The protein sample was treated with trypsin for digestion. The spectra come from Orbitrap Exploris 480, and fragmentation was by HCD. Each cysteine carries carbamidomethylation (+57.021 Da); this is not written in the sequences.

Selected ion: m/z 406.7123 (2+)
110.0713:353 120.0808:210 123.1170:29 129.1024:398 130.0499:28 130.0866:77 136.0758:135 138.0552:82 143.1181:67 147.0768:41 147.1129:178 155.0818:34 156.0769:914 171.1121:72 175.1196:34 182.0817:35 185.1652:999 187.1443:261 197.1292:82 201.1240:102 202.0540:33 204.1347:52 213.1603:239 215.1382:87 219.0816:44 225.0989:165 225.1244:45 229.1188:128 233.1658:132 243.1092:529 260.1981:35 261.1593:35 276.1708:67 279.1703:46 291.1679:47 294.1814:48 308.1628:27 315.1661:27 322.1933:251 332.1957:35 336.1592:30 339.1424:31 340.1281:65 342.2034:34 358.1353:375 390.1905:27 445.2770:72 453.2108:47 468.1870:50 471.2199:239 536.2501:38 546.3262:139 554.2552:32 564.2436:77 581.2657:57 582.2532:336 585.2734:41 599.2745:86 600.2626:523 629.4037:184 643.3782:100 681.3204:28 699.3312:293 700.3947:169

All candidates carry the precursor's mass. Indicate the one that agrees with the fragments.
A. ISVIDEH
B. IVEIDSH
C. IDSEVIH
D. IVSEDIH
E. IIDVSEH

B

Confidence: 99%
Fragment annotation: 156.0769 is y1 | 243.1092 is y2 | 358.1353 is y3 | 471.2199 is y4 | 600.2626 is y5 | 699.3312 is y6 | 213.1603 is b2 | 342.2034 is b3 | 225.0989 is y2-H2O | 340.1281 is y3-H2O | 453.2108 is y4-H2O | 582.2532 is y5-H2O | 681.3204 is y6-H2O | 185.1652 is a2 | 201.1240 is internal-VE-CO | 229.1188 is internal-VE | 110.0713 is immonium H